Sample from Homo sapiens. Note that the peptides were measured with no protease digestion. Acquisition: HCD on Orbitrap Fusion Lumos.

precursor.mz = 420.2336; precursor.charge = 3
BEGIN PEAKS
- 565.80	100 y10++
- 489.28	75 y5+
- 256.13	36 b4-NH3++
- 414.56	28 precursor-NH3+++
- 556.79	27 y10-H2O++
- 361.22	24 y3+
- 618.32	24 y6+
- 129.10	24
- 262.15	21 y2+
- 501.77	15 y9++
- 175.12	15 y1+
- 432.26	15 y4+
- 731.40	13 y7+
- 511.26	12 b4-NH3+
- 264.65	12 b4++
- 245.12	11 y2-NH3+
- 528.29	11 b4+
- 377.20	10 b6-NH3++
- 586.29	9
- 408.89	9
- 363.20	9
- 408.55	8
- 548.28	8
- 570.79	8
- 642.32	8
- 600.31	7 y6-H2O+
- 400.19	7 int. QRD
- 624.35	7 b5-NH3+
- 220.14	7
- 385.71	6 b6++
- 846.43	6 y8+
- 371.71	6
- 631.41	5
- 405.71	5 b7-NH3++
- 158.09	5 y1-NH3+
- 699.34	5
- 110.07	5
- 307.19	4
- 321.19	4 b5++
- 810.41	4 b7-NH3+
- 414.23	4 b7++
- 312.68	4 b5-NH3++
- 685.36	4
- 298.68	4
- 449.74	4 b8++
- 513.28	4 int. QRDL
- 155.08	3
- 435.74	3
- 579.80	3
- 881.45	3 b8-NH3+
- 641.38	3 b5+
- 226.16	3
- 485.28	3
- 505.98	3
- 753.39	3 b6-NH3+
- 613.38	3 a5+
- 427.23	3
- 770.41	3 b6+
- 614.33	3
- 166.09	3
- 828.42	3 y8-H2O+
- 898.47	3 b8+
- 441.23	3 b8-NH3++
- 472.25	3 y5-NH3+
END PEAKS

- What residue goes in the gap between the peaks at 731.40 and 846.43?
  The gap equals 115.03 and corresponds to aspartate (D), which has a residue mass of 115.03.

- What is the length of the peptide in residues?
  Its length is 11 residues.

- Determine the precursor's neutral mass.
  Neutral mass = 3 × (m/z − 1.00728) = 1257.679 Da.

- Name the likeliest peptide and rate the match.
  KQRDLEGAVSR
Estimated confidence: near certain, 99%

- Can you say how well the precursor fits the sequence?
  Calculation gives m/z 420.2336, hence an error of 0.0 ppm.

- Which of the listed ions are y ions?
  y1, y2, y3, y4, y5, y6, y7, y8, y9 and y10.

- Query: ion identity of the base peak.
  You are looking at y10++ at m/z 565.80, which corresponds to the last 10 residues (QRDLEGAVSR), charge 2+.